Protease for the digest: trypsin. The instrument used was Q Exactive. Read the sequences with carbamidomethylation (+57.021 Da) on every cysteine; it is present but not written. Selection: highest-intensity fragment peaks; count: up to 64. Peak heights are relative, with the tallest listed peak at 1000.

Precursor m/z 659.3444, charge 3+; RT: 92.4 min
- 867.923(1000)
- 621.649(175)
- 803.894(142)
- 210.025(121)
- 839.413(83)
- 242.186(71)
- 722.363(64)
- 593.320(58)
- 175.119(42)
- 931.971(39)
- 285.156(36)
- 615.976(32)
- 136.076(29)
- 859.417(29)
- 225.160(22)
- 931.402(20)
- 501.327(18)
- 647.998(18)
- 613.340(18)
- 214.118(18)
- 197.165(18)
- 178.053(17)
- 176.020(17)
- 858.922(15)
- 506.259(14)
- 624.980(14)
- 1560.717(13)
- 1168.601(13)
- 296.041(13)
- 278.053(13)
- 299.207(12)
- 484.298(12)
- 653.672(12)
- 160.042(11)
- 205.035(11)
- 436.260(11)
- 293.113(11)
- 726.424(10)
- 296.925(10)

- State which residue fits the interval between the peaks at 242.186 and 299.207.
  Gap of 57.021 observed, consistent with residue mass 57.021 for glycine (G).

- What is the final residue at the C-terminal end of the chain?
  R (arginine).

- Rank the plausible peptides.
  {"LKGAYEEGQEQLEAVRR": "near certain, 99%"}

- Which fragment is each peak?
  136.076 = Imm-Y, 175.119 = y(1), 225.160 = b(2)-NH3, 242.186 = b(2), 293.113 = int. YE, 299.207 = b(3), 436.260 = y(7)++, 484.298 = y(4)-NH3, 501.327 = y(4), 593.320 = y(10)++, 613.340 = y(5)-NH3, 621.649 = y(16)+++, 653.672 = prec-NH3+++, 722.363 = y(12)++, 726.424 = y(6)-NH3, 803.894 = y(13)++, 839.413 = y(14)++, 858.922 = y(15)-H2O++, 859.417 = y(15)-NH3++, 867.923 = y(15)++, 931.971 = y(16)++, 1168.601 = y(10)-NH3